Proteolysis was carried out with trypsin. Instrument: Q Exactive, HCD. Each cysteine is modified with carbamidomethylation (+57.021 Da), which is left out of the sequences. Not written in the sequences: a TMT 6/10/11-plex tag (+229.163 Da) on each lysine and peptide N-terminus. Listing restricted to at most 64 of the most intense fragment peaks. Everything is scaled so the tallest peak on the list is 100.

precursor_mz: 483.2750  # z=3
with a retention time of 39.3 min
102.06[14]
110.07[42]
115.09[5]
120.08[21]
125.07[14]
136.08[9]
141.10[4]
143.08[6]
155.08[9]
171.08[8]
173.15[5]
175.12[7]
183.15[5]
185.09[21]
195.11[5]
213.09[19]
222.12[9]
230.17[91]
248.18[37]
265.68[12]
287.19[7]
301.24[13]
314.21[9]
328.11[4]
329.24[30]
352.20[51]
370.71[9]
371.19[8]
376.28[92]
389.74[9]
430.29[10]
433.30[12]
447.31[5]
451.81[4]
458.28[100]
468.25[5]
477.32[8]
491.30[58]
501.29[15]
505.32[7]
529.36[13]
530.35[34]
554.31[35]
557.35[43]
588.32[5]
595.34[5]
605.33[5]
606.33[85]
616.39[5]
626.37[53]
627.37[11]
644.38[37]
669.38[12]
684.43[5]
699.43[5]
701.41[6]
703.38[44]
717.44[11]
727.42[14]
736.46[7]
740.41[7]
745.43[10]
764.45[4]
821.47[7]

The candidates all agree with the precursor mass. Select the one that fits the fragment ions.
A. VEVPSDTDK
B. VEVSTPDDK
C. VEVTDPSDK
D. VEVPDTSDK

The answer is B. A count of matched b and y ions gives 5 for A, 10 for B, 5 for C and 5 for D.

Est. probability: 0.99
Ions assigned:
imm. E	102.06
int. PD-CO	185.09
int. PD	213.09
tag ion	230.17
a1	301.24
int. PDD	328.11
b1	329.24
y4^2+	352.20
y1	376.28
a2	430.29
b2	458.28
y2	491.30
a3	529.36
b3	557.35
y3-H2O	588.32
y3	606.33
a4	616.39
b4-H2O	626.37
b4	644.38
y4	703.38
a5	717.44
b5-H2O	727.42
b5	745.43